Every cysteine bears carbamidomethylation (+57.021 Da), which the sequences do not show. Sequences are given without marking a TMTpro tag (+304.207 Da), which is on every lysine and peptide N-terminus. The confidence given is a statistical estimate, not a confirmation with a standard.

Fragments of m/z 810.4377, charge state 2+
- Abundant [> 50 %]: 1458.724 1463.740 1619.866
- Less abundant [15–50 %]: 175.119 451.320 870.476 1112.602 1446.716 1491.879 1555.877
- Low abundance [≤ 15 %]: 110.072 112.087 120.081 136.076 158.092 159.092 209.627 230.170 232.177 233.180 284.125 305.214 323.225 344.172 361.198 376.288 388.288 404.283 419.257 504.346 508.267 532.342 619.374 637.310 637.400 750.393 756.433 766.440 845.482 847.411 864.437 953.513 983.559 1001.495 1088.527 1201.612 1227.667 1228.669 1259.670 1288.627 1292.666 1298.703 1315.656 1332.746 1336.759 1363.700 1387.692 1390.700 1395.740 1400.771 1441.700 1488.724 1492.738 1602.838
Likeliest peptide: NLSHNLEFWR
Assignment confidence: very strong
Chemical formula: C68[13C]7H111N19[15N]2O19
Precursor mass error: +4.2 ppm
Intensity explained: 42%
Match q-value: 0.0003
From protein: GDP-L-fucose synthase (TSTA3, A0A9F2RDT7)
Stretches of unproven order: none
Fragment assignments: 175.119 -> y1+; 361.198 -> y2+; 508.267 -> y3+; 637.310 -> y4+; 750.393 -> y5+; 864.437 -> y6+; 1001.495 -> y7+; 1088.527 -> y8+; 1201.612 -> y9+; 419.257 -> b1+; 532.342 -> b2+; 619.374 -> b3+; 756.433 -> b4+; 870.476 -> b5+; 983.559 -> b6+; 1112.602 -> b7+; 1259.670 -> b8+; 158.092 -> y1-NH3+; 344.172 -> y2-NH3+; 847.411 -> y6-NH3+; 504.346 -> a2+; 1619.866 -> prec+; 110.072 -> H immonium; 112.087 -> R-NH3 immonium; 120.081 -> F immonium; 159.092 -> W immonium; 305.214 -> cleaved tag

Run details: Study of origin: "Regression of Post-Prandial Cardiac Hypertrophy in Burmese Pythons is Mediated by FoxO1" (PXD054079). The analysed material came from Python bivittatus. Experimental condition: material: heart ventricle tissue; mixed: pooled feeding timepoints (TMT multiplex). Digestion was done with trypsin. Acquisition was done on Q Exactive HF-X. Note that fragments of known charge are reported as if singly charged.